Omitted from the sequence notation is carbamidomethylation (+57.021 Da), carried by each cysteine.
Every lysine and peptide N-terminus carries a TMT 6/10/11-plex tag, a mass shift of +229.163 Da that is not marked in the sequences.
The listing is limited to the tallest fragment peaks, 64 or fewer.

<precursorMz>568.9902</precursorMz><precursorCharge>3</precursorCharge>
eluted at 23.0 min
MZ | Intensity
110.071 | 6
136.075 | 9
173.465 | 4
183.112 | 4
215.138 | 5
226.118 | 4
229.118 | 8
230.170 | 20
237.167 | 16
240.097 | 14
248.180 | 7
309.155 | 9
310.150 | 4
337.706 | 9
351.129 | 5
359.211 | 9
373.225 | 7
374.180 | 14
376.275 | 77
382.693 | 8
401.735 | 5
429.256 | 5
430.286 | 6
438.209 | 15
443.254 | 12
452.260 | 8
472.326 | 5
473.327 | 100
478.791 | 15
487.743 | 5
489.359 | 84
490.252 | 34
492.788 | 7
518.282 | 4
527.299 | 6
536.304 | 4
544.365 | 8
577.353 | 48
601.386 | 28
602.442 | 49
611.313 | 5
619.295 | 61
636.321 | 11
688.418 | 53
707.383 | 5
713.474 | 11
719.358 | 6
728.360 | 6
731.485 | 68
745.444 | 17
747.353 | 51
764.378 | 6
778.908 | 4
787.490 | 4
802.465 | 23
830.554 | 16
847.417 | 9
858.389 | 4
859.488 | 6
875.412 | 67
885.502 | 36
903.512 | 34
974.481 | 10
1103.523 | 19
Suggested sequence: EMEQQVEILK
ID confidence: high, 99%
Other contenders: none close
PTMs: only the fixed ones
Chemical formula: C69[13C]8H131N15[15N]2O23S
Share of listed intensity explained: 50%
Backbone bonds with an ion: 9 of 9
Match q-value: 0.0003
Source protein: Uncharacterized protein (CTHT_0011900, G0S106)
Residues: 1018-1027
Species: Chaetomium thermophilum
Neutral mass: 1703.949 Da
Stretches of unproven order: none
Assignments: y1 at 376.275 | y2 at 489.359 | y3 at 602.442 | y4 at 731.485 | y5 at 830.554 | b1 at 359.211 | b2 at 490.252 | b3 at 619.295 | b4 at 747.353 | b5 at 875.412 | b6 at 974.481 | b7 at 1103.523 | y4-H2O at 713.474 | b5-NH3 at 858.389 | a4 at 719.358 | a5 at 847.417 | int. VE at 229.118 | tag ion at 230.170

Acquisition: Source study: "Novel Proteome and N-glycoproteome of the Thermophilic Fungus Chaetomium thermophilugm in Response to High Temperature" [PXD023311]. The sample originates from Thermochaetoides thermophila. Experimental condition: strain: CGMCC 3.17990; material: mycelium; medium: CCM medium; time: 3 days growth; temperature: 30, 50 and 55 °C mixed in one TMT set; fraction: 8. Protease for the digest: trypsin. How were the spectra acquired? On Q Exactive Plus, using HCD.